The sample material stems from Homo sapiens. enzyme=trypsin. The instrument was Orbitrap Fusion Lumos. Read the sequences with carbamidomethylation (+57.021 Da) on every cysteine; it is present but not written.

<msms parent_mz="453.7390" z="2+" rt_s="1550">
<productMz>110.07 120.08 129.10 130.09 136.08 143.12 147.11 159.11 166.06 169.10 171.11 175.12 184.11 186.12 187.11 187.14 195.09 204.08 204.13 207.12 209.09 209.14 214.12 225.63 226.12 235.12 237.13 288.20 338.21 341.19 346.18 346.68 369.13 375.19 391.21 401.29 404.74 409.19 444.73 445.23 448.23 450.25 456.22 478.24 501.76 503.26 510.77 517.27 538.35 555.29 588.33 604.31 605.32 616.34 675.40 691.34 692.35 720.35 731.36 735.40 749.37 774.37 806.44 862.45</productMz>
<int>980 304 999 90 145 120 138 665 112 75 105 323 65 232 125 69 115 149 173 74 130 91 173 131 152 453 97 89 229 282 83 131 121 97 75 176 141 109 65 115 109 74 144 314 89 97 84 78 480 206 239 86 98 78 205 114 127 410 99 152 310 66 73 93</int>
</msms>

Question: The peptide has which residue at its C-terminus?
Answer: Arginine, R.

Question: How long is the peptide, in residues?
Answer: It contains 7 residues.

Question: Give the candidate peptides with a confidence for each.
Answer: CAHHLIR - 95%

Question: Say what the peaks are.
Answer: y1 = 175.12; y2 = 288.20; y3 = 401.29; y4 = 538.35; y5 = 675.40; y5^2 = 338.21; b3 = 369.13; a2 = 204.08; parent-H2O^2 = 444.73; parent-NH3^2 = 445.23; H immonium = 110.07

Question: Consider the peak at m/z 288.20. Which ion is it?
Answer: The peak at m/z 288.20 is the ion y2, which here means the last 2 residues (IR), charge 1+.